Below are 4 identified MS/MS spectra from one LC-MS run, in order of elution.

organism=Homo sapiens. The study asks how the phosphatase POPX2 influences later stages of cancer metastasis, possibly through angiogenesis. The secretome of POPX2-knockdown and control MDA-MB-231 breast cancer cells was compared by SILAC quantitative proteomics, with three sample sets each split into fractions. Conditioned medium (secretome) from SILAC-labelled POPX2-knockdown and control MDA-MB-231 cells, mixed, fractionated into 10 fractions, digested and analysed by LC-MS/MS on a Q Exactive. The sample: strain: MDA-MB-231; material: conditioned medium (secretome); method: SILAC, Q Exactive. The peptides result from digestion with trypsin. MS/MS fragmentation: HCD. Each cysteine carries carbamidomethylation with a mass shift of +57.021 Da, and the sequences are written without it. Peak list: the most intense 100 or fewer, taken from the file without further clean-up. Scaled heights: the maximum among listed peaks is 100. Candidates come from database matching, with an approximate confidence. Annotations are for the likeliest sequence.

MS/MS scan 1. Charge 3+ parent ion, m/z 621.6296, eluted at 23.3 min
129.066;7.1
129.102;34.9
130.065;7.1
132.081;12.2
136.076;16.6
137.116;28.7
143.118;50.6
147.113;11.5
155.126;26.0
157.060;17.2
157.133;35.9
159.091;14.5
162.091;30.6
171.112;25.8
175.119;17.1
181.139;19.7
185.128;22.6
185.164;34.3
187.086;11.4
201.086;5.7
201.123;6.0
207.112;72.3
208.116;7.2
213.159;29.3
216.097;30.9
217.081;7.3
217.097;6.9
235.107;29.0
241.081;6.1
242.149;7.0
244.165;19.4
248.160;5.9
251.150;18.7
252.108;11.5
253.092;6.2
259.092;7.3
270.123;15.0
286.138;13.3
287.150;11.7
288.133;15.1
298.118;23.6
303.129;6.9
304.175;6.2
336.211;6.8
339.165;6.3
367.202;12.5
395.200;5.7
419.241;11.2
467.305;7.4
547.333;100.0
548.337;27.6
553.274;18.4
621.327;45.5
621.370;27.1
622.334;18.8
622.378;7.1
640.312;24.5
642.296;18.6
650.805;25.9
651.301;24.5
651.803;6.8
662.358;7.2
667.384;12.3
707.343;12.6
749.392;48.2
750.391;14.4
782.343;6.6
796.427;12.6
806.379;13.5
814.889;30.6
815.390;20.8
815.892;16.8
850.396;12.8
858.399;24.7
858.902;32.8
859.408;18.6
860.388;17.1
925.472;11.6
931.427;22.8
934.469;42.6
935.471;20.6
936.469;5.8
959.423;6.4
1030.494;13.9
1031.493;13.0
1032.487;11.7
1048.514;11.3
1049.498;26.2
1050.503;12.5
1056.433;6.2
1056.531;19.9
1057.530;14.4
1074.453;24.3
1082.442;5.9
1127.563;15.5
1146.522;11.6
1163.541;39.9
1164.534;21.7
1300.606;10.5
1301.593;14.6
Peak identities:
ion	m/z
y(1)-H2O	129.102
y(1)	147.113
a(2)	207.112
a(2) iso1	208.116
b(2)-H2O	217.097
b(2)	235.107
y(2)	244.165
SSQ internal	303.129
y(4)	547.333
y(4) iso1	548.337
y(11)-NH3(2+)	642.296
y(11)(2+)	650.805
y(11)(2+) iso1	651.301
y(11)(2+) iso2	651.803
y(5)	662.358
y(12)(2+)	707.343
y(6)	749.392
y(6) iso1	750.391
y(14)-NH3(2+)	806.379
y(14)(2+)	814.889
y(14)(2+) iso1	815.390
y(14)(2+) iso2	815.892
y(15)(2+)	858.399
y(15)(2+) iso1	858.902
y(15)(2+) iso2	859.408
y(8)	934.469
y(8) iso1	935.471
y(8) iso2	936.469
y(9)	1049.498
y(9) iso1	1050.503
y(10)-NH3	1146.522
y(10)	1163.541
y(11)	1300.606
What it could be:
- FSSQIHNN[Deamidated]GQSDFRPK: fairly high, 95%
Calculated monoisotopic mass: 1861.8707 Da
Protein's organism: Homo sapiens
Order not shown by the fragments: S3-Q4, G9-Q10, F13-R14

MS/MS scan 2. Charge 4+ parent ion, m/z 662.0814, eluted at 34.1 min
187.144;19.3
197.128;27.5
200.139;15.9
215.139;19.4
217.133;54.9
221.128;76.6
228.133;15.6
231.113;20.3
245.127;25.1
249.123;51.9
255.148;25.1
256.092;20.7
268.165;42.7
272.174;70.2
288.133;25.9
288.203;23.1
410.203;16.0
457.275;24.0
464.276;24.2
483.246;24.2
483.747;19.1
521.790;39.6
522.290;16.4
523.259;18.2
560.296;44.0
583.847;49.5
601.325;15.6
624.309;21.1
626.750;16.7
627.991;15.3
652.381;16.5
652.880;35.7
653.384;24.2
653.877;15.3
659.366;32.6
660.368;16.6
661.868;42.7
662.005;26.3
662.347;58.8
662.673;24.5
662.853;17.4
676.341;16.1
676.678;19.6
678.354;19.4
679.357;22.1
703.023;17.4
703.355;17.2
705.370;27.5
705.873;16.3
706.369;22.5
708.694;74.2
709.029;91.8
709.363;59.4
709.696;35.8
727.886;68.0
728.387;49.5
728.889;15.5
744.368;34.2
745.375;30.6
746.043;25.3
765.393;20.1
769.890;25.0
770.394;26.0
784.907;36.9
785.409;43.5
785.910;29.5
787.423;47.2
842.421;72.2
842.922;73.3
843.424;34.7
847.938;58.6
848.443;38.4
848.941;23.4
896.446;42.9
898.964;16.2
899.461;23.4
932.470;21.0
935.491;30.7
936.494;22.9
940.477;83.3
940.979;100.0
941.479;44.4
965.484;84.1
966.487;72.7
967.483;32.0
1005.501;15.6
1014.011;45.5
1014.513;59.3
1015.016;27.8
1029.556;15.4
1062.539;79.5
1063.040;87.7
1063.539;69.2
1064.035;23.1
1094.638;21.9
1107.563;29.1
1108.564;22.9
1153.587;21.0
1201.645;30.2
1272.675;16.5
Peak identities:
ion	m/z
a(2)	221.128
b(2)-H2O	231.113
b(2)	249.123
y(2)-NH3	255.148
y(2)	272.174
b(3)-H2O	288.133
y(4)	560.296
y(10)(2+)	601.325
y(5)	659.366
y(5) iso1	660.368
y(18)(3+)	676.341
y(18)(3+) iso1	676.678
y(12)(2+)	705.370
y(12)(2+) iso1	705.873
y(12)(2+) iso2	706.369
y(19)(3+)	708.694
y(19)(3+) iso1	709.029
y(19)(3+) iso2	709.363
y(19)(3+) iso3	709.696
y(13)(2+)	769.890
y(6)-NH3	770.394
y(6)	787.423
y(15)(2+)	847.938
y(15)(2+) iso1	848.443
y(15)(2+) iso2	848.941
y(17)(2+)	940.477
y(17)(2+) iso1	940.979
y(17)(2+) iso2	941.479
y(18)-NH3(2+)	1005.501
y(18)(2+)	1014.011
y(18)(2+) iso1	1014.513
y(18)(2+) iso2	1015.016
y(8)	1029.556
y(19)(2+)	1062.539
y(19)(2+) iso1	1063.040
y(19)(2+) iso2	1063.539
y(19)(2+) iso3	1064.035
y(10)	1201.645
y(11)	1272.675
What it could be:
- FTGSQPFGQGVEHATANKQVCKPR with an M+1 precursor: fairly high, 90%
Calculated monoisotopic mass: 2643.2976 Da
Protein's organism: Homo sapiens
Order not shown by the fragments: F1-T2, G3-Q5, G8-Q9, G10-V11, T15-A16, N17-K18, C21-K22, P23-R24

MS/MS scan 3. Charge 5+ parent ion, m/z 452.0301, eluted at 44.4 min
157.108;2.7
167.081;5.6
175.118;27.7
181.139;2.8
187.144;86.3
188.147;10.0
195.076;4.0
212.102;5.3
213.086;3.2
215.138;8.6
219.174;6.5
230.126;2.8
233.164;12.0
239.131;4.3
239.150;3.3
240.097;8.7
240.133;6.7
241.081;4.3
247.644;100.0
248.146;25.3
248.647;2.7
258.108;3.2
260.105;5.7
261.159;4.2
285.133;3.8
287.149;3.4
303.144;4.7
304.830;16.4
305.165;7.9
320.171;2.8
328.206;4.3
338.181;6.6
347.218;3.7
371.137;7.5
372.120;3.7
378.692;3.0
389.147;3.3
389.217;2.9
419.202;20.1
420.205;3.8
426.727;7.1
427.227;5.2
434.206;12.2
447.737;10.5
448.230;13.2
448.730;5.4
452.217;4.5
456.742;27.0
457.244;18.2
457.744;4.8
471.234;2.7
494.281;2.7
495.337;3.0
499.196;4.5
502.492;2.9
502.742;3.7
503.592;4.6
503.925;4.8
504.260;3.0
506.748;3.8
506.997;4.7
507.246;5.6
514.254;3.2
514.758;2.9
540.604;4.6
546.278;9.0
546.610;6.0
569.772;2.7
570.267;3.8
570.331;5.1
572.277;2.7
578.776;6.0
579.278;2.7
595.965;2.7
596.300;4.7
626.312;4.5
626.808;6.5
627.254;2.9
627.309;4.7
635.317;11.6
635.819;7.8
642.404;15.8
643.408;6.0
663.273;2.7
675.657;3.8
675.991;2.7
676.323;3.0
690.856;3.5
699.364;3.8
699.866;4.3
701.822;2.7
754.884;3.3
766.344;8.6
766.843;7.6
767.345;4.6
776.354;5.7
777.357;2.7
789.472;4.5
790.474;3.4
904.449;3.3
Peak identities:
ion	m/z
y(1)-H2O	157.108
y(1)	175.118
a(2)	187.144
a(2) iso1	188.147
b(2)	215.138
y(3)-NH3(2+)	239.131
QE-H2O internal	240.097
y(3)(2+)	247.644
y(3)(2+) iso1	248.146
y(3)(2+) iso2	248.647
QE internal	258.108
MQ internal	260.105
y(6)(3+)	304.830
y(6)(3+) iso1	305.165
YR internal	320.171
QEM-H2O internal	371.137
QEM internal	389.147
DFR internal	419.202
DFR internal iso1	420.205
y(6)-H2O(2+)	447.737
y(6)-NH3(2+)	448.230
y(6)-NH3(2+) iso1	448.730
y(6)(2+)	456.742
y(6)(2+) iso1	457.244
y(6)(2+) iso2	457.744
y(3)	494.281
y(7)(2+)	514.254
y(7)(2+) iso1	514.758
y(8)-H2O(2+)	569.772
y(8)-NH3(2+)	570.267
y(8)(2+)	578.776
y(8)(2+) iso1	579.278
y(9)-H2O(2+)	626.312
y(9)-NH3(2+)	626.808
y(9)-NH3(2+) iso1	627.309
y(9)(2+)	635.317
y(9)(2+) iso1	635.819
y(10)-NH3(2+)	690.856
y(10)(2+)	699.364
y(10)(2+) iso1	699.866
y(11)-NH3(2+)	754.884
What it could be:
- TIQEMQQKLEDFRDYRR: high, 99%
Calculated monoisotopic mass: 2255.1117 Da
Protein's organism: Homo sapiens
Order not shown by the fragments: T1-I2, Q3-Q7, F12-D14, Y15-R16

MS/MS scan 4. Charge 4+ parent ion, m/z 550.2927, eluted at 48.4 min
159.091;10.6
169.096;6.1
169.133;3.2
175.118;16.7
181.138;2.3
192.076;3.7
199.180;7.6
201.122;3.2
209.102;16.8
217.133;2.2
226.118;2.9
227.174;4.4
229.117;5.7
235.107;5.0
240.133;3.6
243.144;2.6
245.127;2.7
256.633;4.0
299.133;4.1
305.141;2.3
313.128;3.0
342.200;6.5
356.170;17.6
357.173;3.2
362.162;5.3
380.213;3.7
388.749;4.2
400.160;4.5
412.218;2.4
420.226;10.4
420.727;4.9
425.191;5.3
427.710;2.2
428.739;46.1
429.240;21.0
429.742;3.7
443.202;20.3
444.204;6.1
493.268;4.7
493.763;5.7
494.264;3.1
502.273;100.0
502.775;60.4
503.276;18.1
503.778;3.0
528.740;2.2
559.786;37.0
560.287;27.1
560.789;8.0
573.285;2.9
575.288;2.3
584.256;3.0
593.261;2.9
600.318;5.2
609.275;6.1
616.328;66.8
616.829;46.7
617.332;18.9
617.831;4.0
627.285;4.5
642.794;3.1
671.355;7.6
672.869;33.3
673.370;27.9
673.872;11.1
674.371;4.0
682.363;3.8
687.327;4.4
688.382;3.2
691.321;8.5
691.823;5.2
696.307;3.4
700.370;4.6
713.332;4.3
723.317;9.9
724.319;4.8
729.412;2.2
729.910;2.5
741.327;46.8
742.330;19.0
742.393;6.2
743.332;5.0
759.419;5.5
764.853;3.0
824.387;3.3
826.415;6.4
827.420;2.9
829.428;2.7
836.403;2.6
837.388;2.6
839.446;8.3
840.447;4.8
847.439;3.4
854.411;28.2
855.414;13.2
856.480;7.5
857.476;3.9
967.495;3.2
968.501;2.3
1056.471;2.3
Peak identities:
ion	m/z
PA internal	169.096
y(1)	175.118
II-CO internal	199.180
LD-CO internal	201.122
b(2)	209.102
FP-CO internal	217.133
II internal	227.174
LD internal	229.117
FS internal	235.107
PAA internal	240.133
FP internal	245.127
PSN internal	299.133
b(6)-H2O(2+)	305.141
ILD internal	342.200
b(3)	356.170
b(3) iso1	357.173
b(7)-H2O(2+)	362.162
y(8)(2+)	380.213
PSNI internal	412.218
y(9)-NH3(2+)	420.226
y(9)-NH3(2+) iso1	420.727
b(4)-H2O	425.191
b(8)(2+)	427.710
y(9)(2+)	428.739
y(9)(2+) iso1	429.240
y(9)(2+) iso2	429.742
b(4)	443.202
b(4) iso1	444.204
y(10)-H2O(2+)	493.268
y(10)-NH3(2+)	493.763
y(10)-NH3(2+) iso1	494.264
y(10)(2+)	502.273
y(10)(2+) iso1	502.775
y(10)(2+) iso2	503.276
y(10)(2+) iso3	503.778
y(11)(2+)	559.786
y(11)(2+) iso1	560.287
y(11)(2+) iso2	560.789
y(6)-NH3	600.318
b(6)-H2O	609.275
y(12)(2+)	616.328
y(12)(2+) iso1	616.829
y(12)(2+) iso2	617.332
y(12)(2+) iso3	617.831
b(6)	627.285
y(7)-NH3	671.355
y(13)(2+)	672.869
y(13)(2+) iso1	673.370
y(13)(2+) iso2	673.872
y(13)(2+) iso3	674.371
y(7)	688.382
a(7)	713.332
b(7)-H2O	723.317
b(7)-H2O iso1	724.319
y(14)(2+)	729.412
y(14)(2+) iso1	729.910
b(7)	741.327
b(7) iso1	742.330
y(8)-NH3	742.393
b(7) iso2	743.332
y(8)	759.419
a(8)	826.415
a(8) iso1	827.420
b(8)-H2O	836.403
b(8)-NH3	837.388
y(9)-NH3	839.446
y(9)-NH3 iso1	840.447
b(8)	854.411
b(8) iso1	855.414
b(9)	967.495
b(9) iso1	968.501
What it could be:
- AHFSPSNIILDFPAAGSAARR: high, 99%
Calculated monoisotopic mass: 2197.1392 Da
Protein's organism: Homo sapiens
Order not shown by the fragments: A1-H2, P5-S6, A15-R20